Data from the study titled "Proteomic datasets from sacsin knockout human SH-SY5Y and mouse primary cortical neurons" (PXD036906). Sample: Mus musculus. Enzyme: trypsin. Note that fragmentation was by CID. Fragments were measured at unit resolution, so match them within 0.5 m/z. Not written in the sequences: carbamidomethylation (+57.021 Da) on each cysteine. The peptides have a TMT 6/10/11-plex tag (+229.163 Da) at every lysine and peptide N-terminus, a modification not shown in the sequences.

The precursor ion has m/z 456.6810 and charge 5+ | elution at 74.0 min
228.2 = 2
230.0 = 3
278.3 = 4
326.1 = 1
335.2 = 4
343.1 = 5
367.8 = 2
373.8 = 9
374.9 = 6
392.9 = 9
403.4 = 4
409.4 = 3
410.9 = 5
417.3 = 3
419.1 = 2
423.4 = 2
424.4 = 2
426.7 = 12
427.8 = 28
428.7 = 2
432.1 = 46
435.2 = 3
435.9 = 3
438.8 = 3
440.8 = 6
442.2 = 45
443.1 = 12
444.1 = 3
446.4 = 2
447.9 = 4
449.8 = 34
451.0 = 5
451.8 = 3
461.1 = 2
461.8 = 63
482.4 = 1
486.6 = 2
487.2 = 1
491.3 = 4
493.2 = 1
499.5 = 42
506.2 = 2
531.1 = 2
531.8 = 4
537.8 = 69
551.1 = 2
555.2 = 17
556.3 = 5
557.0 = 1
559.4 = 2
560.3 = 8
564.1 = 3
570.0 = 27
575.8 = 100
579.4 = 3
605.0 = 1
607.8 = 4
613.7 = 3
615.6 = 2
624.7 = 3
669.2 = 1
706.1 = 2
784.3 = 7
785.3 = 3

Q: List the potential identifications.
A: {"LVINDLTYHVRPPKR": 0.99}

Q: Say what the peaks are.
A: 343.1 -> b1, 373.8 -> y7+++, 392.9 -> b5++, 427.8 -> y8+++, 442.2 -> b2, 443.1 -> b2 isotope, 461.8 -> y9+++, 499.5 -> y10+++ or b7++, 537.8 -> y11+++, 555.2 -> b3, 556.3 -> b3 isotope, 560.3 -> y7++, 575.8 -> y12+++, 784.3 -> b5, 785.3 -> b5 isotope

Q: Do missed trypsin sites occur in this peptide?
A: 1, located after K14.

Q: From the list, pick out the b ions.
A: b1, b2, b3 and b5.